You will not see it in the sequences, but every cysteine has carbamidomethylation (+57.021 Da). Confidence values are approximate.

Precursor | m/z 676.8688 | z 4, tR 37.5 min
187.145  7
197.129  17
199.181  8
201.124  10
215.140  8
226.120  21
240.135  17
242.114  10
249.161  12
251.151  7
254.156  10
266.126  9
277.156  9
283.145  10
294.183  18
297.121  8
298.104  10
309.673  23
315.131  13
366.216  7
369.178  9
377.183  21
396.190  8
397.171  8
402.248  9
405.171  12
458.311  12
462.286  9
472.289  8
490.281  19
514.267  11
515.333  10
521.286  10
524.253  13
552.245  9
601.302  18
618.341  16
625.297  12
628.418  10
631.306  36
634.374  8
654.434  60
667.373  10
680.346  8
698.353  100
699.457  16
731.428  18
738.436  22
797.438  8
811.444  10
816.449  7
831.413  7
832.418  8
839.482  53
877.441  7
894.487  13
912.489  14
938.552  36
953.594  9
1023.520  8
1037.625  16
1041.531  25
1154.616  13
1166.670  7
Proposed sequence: VPAALHQLYLDSNKIETIPSGYFK
Assignment confidence: very likely, 90%
PTMs: none | Elemental formula: C126H194N30O36 | Calculated mass: 2703.4272 Da | Share of listed intensity explained: 33% | Protein match: Proline and arginine rich end leucine rich repeat protein (PRELP, A0A286XFW4) | Measured neutral mass: 2703.446 Da | Order not shown by the fragments: V1-P2, A3-K14, G21-Y22, F23-K24
Fragment matches: 294.183: y2, 514.267: y4, 601.302: y5, 698.353: y6, 811.444: y7, 912.489: y8, 1041.531: y9, 1154.616: y10, 197.129: b2, 277.156: y2-NH3, 680.346: y6-H2O, 1023.520: y9-H2O, 240.135: PAA internal, 242.114: PSG internal, 490.281: PAALH internal, 552.245: PSGYF internal, 618.341: PAALHQ internal

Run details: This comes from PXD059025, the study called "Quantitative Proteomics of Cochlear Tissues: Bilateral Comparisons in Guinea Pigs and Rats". Species in the dataset: Rattus norvegicus and Cavia porcellus. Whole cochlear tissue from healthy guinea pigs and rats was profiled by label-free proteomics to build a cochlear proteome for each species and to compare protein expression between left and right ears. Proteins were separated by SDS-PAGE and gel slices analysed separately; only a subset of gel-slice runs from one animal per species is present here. The sample: run type: fraction series; material: cochlea (whole tissue); health: healthy; extract: SDS-PAGE in-gel trypsin digest; fraction: gel slice 4. The enzyme used for digestion was trypsin. Acquisition: HCD on Q Exactive.